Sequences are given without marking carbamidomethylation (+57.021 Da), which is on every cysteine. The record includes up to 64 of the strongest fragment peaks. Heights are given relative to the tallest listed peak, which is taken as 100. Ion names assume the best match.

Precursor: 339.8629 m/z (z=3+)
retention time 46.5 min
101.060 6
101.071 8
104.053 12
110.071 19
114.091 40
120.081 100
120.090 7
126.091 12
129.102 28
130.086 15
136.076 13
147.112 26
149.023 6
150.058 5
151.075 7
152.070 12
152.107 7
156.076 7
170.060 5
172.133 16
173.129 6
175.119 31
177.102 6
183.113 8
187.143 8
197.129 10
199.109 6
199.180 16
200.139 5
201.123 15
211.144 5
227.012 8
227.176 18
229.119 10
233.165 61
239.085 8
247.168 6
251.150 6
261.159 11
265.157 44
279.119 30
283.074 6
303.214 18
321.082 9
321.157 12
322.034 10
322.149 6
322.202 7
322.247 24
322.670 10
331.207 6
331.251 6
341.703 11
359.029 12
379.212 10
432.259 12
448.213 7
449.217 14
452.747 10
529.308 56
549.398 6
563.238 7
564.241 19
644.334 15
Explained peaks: immonium F 120.08, y1 175.12, a2 233.17, b2 261.16, y4^2 265.16, y2 303.21, y5^2 322.67, y6^2 379.21, y3 432.26, y7^2 452.75, y4 529.31, y5 644.33
Putative IDs:
1. IFLDPEKR [0.99]
Precursor error: +1.4 ppm; Share of listed intensity explained: 39%; Source protein: Procollagen-lysine,2-oxoglutarate 5-dioxygenase 1 (PLOD1, Q02809); Location: 186-193; Organism: Homo sapiens; Neutral mass: 1016.567 Da; Residues whose order the peaks leave open: none

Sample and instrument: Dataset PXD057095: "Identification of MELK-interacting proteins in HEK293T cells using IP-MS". Sample origin: Homo sapiens. Sample details: strain: HEK293T; material: cell lysate; extract: anti-FLAG immunoprecipitate, 3×FLAG peptide eluate; time: 48 h after transfection. Proteolysis was carried out with trypsin. Spectra from Q Exactive HF, fragmentation method HCD.